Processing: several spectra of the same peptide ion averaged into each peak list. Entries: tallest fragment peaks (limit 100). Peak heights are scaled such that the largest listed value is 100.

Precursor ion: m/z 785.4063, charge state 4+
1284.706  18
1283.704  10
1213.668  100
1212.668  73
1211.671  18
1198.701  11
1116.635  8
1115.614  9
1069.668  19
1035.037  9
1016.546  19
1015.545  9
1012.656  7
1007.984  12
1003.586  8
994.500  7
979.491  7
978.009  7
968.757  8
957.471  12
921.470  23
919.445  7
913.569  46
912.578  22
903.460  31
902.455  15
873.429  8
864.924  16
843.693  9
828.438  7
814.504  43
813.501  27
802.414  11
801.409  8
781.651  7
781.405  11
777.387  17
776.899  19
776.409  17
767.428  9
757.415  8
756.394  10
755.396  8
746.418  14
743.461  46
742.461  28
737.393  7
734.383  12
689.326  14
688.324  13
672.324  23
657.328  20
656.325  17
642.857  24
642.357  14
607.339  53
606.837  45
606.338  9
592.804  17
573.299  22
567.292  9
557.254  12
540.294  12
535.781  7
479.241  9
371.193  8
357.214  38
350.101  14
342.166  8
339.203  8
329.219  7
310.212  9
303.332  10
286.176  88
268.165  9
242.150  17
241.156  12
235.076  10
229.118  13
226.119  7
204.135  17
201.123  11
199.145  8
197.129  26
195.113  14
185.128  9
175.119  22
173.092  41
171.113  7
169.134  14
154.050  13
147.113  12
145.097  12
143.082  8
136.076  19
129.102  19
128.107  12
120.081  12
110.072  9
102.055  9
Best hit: M[Oxidation]LNKPVEELNIITC[Carbamidomethyl]HLGNGGSVSAIRN[Deamidated]GK (0.90)
Modified residues: oxidation on M1, carbamidomethylation on C14 and deamidation on N27 | Chemical formula: C132H224N40O44S2 | Calculated monoisotopic mass: 3137.5962 Da | Intensity explained: 14% | Bonds covered: 10 of 28 | Organism: Escherichia coli | Order not fixed by the main ion series: M1-E7, T13-C14, H15-V22, S23-N27
Peak annotations: 102.055 [imm E], 110.072 [imm H], 129.102 [y1-H2O], 147.113 [y1], 197.129 [b2-CH4SO], 204.135 [y2], 479.241 [b8++], 535.781 [b9++], 592.804 [b10++], 642.357 [y6-NH3], 734.383 [y15++], 746.418 [y7], 828.438 [b7], 864.924 [y17++], 921.470 [y18++], 957.471 [b8], 978.009 [y19++], 1035.037 [y20++]

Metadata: Sample origin: Escherichia coli. The method of fragmentation was HCD.